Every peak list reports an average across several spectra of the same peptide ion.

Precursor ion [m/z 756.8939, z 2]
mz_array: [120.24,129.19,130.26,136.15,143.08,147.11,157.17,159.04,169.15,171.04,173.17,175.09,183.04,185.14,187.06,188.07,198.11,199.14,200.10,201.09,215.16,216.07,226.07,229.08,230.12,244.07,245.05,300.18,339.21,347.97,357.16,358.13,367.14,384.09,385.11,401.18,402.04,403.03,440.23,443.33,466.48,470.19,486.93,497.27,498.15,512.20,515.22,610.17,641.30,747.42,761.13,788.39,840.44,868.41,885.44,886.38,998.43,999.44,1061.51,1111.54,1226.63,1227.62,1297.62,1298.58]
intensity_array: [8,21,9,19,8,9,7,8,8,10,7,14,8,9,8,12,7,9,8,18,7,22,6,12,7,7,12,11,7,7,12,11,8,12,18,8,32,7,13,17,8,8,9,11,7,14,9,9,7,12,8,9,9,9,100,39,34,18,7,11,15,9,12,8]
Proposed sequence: NTADILPFEHVTR
How sure: very strong, 99%
Molecular formula: C67H105N19O21
Explained intensity: 57%
Identified fragments:
mz,ion
157.17,y1-H2O
175.09,y1
188.07,a2
198.11,b2-H2O
199.14,b2-NH3
216.07,b2
357.16,y3-H2O
384.09,b4-H2O
385.11,b4-NH3
402.04,b4
403.03,b4 iso1
443.33,y7 2+
497.27,b5-H2O
512.20,y4
515.22,b5
641.30,y5
788.39,y6
868.41,y7-NH3
885.44,y7
886.38,y7 iso1
998.43,y8
999.44,y8 iso1
1111.54,y9
1226.63,y10
1227.62,y10 iso1
1297.62,y11
1298.58,y11 iso1

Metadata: Taxonomy: Zea mays. MS/MS fragmentation: HCD. The fragment scans are low resolution (about ±0.5 m/z).